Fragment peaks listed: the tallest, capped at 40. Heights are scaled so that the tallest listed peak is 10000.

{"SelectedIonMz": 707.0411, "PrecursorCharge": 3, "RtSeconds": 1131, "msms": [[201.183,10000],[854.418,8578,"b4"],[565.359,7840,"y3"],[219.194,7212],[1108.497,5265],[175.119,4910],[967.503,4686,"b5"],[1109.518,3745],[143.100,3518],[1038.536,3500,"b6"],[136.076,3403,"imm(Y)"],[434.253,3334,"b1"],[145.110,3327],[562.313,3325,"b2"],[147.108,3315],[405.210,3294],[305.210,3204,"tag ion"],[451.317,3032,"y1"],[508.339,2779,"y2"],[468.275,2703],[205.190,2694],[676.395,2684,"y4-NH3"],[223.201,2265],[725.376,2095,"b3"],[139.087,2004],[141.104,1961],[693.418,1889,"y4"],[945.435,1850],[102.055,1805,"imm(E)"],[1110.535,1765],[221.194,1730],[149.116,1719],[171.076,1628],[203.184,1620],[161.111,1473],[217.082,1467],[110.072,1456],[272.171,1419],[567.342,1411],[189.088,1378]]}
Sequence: [iTRAQ8plex]-EQYELAATSEQGGK[iTRAQ8plex] - confident, 99%
Modified residues: an iTRAQ 8-plex tag on the N-terminus and an iTRAQ 8-plex tag on K14
Theoretical neutral mass: 2118.1054 Da
Precursor mass error: -1.9 ppm
Intensity explained: 41%
Cleavages seen: 10 of 13
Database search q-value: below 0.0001
Protein match: Sodium/potassium-transporting ATPase subunit alpha (A0A3Q1FJ71)
Location: 8-21
Taxon: Acanthochromis polyacanthus

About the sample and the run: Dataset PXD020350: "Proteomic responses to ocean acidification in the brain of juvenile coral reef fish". organism=Acanthochromis polyacanthus. Recorded for this sample: material: whole brain; time: juvenile, 5 weeks old; extract: protein, tryptic peptides, SCX fractionated; mixed channels: control and elevated CO2 (short-term, long-term, inter-generational) for sensitive and tolerant parental phenotypes. Enzyme used for proteolysis: trypsin. MS used: Q Exactive HF.